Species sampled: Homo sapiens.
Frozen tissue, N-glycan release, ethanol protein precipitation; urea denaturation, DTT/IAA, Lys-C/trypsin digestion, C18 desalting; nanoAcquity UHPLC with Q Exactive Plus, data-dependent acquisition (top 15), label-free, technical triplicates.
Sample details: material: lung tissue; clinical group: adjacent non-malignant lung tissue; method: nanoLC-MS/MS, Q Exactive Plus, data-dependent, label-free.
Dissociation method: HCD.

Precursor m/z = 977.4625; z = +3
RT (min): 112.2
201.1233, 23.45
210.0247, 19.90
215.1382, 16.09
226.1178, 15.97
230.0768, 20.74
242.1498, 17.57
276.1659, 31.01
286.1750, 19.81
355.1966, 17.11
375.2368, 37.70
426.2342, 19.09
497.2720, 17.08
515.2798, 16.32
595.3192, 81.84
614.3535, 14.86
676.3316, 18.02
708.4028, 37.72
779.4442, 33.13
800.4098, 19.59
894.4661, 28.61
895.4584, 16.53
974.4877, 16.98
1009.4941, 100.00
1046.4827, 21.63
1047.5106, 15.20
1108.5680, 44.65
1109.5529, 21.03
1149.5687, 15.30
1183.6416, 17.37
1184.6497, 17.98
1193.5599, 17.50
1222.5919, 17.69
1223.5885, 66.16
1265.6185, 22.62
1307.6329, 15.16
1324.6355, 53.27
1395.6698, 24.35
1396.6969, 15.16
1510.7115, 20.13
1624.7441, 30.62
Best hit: TALASAVDAMDFINDATDVN[Deamidated]DALGYVTR (very high, 99%)
Modified residues: deamidation on N20; Molecular formula: C125H196N32O47S; Calculated monoisotopic mass: 2929.3651 Da; Precursor error: +0.2 ppm; Matched intensity: 74%
Peak labels:
201.1233, 23.45 = internal VT
210.0247, 19.90 = unknown
215.1382, 16.09 = unknown
226.1178, 15.97 = unknown
230.0768, 20.74 = internal ND
242.1498, 17.57 = internal ALG
276.1659, 31.01 = y2+
286.1750, 19.81 = b3+
355.1966, 17.11 = unknown
375.2368, 37.70 = y3+
426.2342, 19.09 = b5-H2O+
497.2720, 17.08 = b6-H2O+
515.2798, 16.32 = b6+
595.3192, 81.84 = y5+
614.3535, 14.86 = b7+
676.3316, 18.02 = unknown
708.4028, 37.72 = y6+
779.4442, 33.13 = y7+
800.4098, 19.59 = b9+
894.4661, 28.61 = y8+
895.4584, 16.53 = unknown
974.4877, 16.98 = unknown
1009.4941, 100.00 = y9+
1046.4827, 21.63 = b11+
1047.5106, 15.20 = unknown
1108.5680, 44.65 = y10+
1109.5529, 21.03 = unknown
1149.5687, 15.30 = unknown
1183.6416, 17.37 = unknown
1184.6497, 17.98 = unknown
1193.5599, 17.50 = b12+
1222.5919, 17.69 = unknown
1223.5885, 66.16 = y11+
1265.6185, 22.62 = unknown
1307.6329, 15.16 = unknown
1324.6355, 53.27 = y12+
1395.6698, 24.35 = y13+
1396.6969, 15.16 = unknown
1510.7115, 20.13 = y14+
1624.7441, 30.62 = y15+